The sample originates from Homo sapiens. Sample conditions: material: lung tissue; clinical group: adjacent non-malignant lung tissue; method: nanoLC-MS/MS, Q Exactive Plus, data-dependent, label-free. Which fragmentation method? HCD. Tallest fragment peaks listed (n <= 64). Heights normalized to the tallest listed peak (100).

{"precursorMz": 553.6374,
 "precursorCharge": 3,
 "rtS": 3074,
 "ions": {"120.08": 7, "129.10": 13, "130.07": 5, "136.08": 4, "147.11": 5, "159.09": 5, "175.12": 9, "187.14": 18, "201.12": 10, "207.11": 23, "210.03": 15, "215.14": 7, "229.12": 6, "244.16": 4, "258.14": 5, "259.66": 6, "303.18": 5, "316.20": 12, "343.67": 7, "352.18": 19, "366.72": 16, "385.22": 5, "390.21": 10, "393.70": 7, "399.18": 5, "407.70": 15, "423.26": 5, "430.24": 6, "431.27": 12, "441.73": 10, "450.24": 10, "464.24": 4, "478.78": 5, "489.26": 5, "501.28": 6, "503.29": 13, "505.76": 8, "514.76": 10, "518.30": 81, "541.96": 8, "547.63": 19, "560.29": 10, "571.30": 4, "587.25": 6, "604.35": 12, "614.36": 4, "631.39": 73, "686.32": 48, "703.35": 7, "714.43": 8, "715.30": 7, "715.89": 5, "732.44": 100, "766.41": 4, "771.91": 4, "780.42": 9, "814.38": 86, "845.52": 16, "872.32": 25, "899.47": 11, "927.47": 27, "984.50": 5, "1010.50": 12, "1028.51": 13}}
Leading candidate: VERWDQLTLSQRK
Probability: 0.99
PTMs: none
Calculated monoisotopic mass: 1657.8900 Da
Error: +0.2 ppm
Share of listed intensity explained: 74%
From protein: Metalloproteinase inhibitor 3 (TIMP3, P35625)
Location: 121-133
Residues whose order the peaks leave open: R3-W4, Q11-R12
Peak labels:
mz,ion
147.11,y1
431.27,y3
518.30,y4
259.66,y4^2+
631.39,y5
316.20,y5^2+
732.44,y6
366.72,y6^2+
845.52,y7
423.26,y7^2+
715.89,y11^2+
780.42,y12^2+
229.12,b2
571.30,b4
686.32,b5
343.67,b5^2+
814.38,b6
407.70,b6^2+
927.47,b7
464.24,b7^2+
1028.51,b8
514.76,b8^2+
129.10,y1-18
501.28,y4-17
614.36,y5-17
714.43,y6-18
478.78,y8-17^2+
771.91,y12-17^2+
399.18,b6-17^2+
1010.50,b8-18
505.76,b8-18^2+
201.12,a2
899.47,a7
547.63,p-18^3+
187.14,internal-LT-28
215.14,internal-LT
587.25,internal-ERWD
159.09,Imm-W